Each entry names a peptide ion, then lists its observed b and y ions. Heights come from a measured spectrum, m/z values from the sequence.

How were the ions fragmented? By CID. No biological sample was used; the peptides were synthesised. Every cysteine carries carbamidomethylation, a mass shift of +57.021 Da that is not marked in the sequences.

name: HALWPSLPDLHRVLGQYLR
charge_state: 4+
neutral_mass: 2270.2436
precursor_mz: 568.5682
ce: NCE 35
masses: [733.91, 805.44, 508.27, 508.28, 692.35, 527.31, 588.67, 685.39, 790.46, 882.50, 418.92, 627.88, 833.97, 509.26, 502.80, 545.98, 346.68, 636.35, 209.10, 381.22, 688.39, 322.19, 712.07, 712.38, 749.43, 607.67, 303.16, 1017.52, 451.27, 634.33, 489.61, 290.17, 848.50, 579.32, 403.22, 571.33, 475.26, 254.64, 226.14, 375.22, 288.20, 457.26, 175.12, 662.02, 605.32, 818.46, 1130.60, 564.98, 846.97, 902.49, 1004.60, 1067.60, 423.22]
heights: [100, 16, 8, 8, 7, 7, 5, 5, 4, 4, 4, 4, 3, 2, 2, 2, 2, 2, 1, 1, 1, 1, 1, 1, 1, 1, 1, 1, 1, 1, 1, 1, 1, 1, 1, 1, 1, 1, 1, 1, 1, 1, 1, 1, 1, 1, 1, 1, 1, 1, 1, 1, 1]
assignment: ["y12 2+", "b7", "b4", "b13 3+", "b6", "y13 3+", "y15 3+", "y11 2+", "y13 2+", "y15 2+", "y10 3+", "y10 2+", "y14 2+", "b9 2+", "y8 2+", "b14 3+", "b6 2+", "y5", "b2", "y9 3+", "y17 3+", "b3", "y18 3+", "b12 2+", "y6", "b16 3+", "b5 2+", "b9", "y3", "b11 2+", "y12 3+", "y4 2+", "y7", "y4", "b7 2+", "y9 2+", "b12 3+", "b4 2+", "y3 2+", "y6 2+", "y2", "y11 3+", "y1", "b17 3+", "b5", "b14 2+", "b10", "b15 3+", "b15 2+", "b8", "y8", "y18 2+", "b11 3+"]

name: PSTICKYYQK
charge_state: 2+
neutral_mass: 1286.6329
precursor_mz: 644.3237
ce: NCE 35
masses: [601.30, 595.80, 889.42, 552.28, 1013.48, 1141.53, 438.23, 571.27, 559.25, 729.39, 1002.51, 1103.56, 850.41, 445.22, 687.35, 399.22, 1190.59, 275.17, 286.14, 507.24, 185.09, 344.18, 365.20]
heights: [100, 94, 72, 69, 45, 39, 32, 25, 24, 23, 23, 23, 20, 19, 16, 16, 11, 10, 9, 4, 3, 2, 1]
assignment: ["y4", "y9 2+", "y6", "y8 2+", "b8", "b9", "y3", "b9 2+", "b5", "y5", "y7", "y8", "b7", "y6 2+", "b6", "b4", "y9", "y2", "b3", "b8 2+", "b2", "b6 2+", "y5 2+"]

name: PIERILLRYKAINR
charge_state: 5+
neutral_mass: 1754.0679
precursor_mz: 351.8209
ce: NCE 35
masses: [515.65, 289.16, 340.19, 451.95, 402.25, 428.27, 382.72, 382.91, 517.32, 473.28, 472.64, 420.60, 331.22, 248.65, 573.86, 211.14, 175.12, 460.77, 385.57, 201.63, 237.15, 496.29, 496.32, 641.90, 305.19, 345.21, 418.27, 255.49, 630.40, 677.42, 307.52, 609.37, 527.66, 301.19, 722.46, 764.44, 601.38, 577.86, 553.35, 145.08]
heights: [100, 80, 36, 33, 28, 27, 23, 23, 22, 21, 19, 16, 11, 8, 7, 7, 7, 7, 7, 5, 5, 4, 4, 4, 3, 3, 3, 3, 2, 2, 1, 1, 1, 1, 1, 1, 1, 1, 1, 1]
assignment: ["y12 3+", "y2", "b3", "b11 3+", "y3", "b10 3+", "y6 2+", "y9 3+", "y8 2+", "y4", "y11 3+", "y10 3+", "b8 3+", "b4 2+", "y9 2+", "b2", "y1", "y7 2+", "b9 3+", "y3 2+", "y4 2+", "b4", "b8 2+", "b10 2+", "b5 2+", "y8 3+", "b7 2+", "y6 3+", "y10 2+", "b11 2+", "y7 3+", "b5", "b13 3+", "y5 2+", "b6", "y6", "y5", "b9 2+", "y13 3+", "y2 2+"]